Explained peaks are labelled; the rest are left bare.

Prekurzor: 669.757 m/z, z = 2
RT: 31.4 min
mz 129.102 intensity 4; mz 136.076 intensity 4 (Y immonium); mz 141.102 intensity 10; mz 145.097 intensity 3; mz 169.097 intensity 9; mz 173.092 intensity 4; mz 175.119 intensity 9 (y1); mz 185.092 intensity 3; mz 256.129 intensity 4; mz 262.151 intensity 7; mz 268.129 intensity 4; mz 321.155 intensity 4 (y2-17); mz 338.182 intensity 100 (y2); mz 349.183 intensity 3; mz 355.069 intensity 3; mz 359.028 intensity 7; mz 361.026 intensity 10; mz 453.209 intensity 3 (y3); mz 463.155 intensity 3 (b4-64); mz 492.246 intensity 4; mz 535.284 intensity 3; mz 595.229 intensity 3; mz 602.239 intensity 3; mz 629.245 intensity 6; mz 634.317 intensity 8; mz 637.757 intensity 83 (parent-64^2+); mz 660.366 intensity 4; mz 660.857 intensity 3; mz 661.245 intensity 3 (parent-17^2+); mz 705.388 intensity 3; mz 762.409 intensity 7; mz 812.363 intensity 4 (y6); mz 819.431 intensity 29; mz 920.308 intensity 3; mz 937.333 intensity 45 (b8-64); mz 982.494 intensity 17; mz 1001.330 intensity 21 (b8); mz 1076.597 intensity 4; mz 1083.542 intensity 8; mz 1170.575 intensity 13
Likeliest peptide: NM(+15.99)QDMVEDYR with a sodium ion in place of a proton (+21.982 Da); the site is not settled - speculative, 30%; or NMQDM(+15.99)VEDYR, carrying a sodium ion in place of a proton (+21.982 Da) at an undetermined site - speculative, 5%
Too few site-determining ions to place the modification firmly.

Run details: Sample organism: Homo sapiens. Recorded for this sample: strain: HEK293T; material: cells; extract: GST-linear TUBE pulldown, in-gel tryptic digest. Proteins were proteolysed with trypsin. MS/MS on Q Exactive, fragmentation by HCD.